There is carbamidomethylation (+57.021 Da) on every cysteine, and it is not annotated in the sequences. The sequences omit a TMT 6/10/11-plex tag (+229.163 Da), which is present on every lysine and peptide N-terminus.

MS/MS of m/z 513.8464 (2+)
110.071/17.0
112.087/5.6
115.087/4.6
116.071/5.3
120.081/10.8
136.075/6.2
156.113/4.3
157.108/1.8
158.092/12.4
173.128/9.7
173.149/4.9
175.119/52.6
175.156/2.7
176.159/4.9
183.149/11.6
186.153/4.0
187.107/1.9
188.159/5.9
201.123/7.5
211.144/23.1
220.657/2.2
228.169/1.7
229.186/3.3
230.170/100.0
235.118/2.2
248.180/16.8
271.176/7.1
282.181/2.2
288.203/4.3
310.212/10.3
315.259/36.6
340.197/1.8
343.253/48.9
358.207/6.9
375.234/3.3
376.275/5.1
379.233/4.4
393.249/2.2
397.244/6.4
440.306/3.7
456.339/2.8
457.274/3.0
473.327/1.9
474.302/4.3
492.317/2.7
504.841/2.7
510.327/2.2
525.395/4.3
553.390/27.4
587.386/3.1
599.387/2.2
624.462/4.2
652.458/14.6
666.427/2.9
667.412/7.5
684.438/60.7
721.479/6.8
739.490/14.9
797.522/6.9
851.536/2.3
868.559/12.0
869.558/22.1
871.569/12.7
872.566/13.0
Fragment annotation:
175.119 → y(1)+
288.203 → y(2)+
375.234 → y(3)+
474.302 → y(4)+
587.386 → y(5)+
684.438 → y(6)+
343.253 → b(1)+
440.306 → b(2)+
553.390 → b(3)+
652.458 → b(4)+
739.490 → b(5)+
157.108 → y(1)-H2O+
158.092 → y(1)-NH3+
271.176 → y(2)-NH3+
358.207 → y(3)-NH3+
457.274 → y(4)-NH3+
666.427 → y(6)-H2O+
667.412 → y(6)-NH3+
721.479 → b(5)-H2O+
315.259 → a(1)+
525.395 → a(3)+
624.462 → a(4)+
504.841 → parent-H2O++
173.128 → internal-SL-CO
183.149 → internal-PL-CO
187.107 → internal-VS
201.123 → internal-SL
211.144 → internal-PL
310.212 → internal-PLV
397.244 → internal-PLVS
510.327 → internal-PLVSL
112.087 → imm R-NH3
230.170 → whole tag
Top candidate: LPLVSLR
ID confidence: 99%
Also possible: none close
Modified residues: only the fixed ones | Elemental formula: C45[13C]4H88N11[15N]O11 | Monoisotopic mass: 1025.6800 Da | Precursor error: -1.7 ppm | Share of listed intensity explained: 73% | Backbone bonds with an ion: 6 of 6 | Order not fixed by the main ion series: none

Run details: Organism of origin: Mus musculus. Experimental condition: material: primary lung fibroblasts; tmt channels: control, hypoosmotic, hyperosmotic, low temperature, high temperature (duplicates) mixed in one run. Digestion enzyme: trypsin. Fragmentation by HCD; spectra measured on Q Exactive.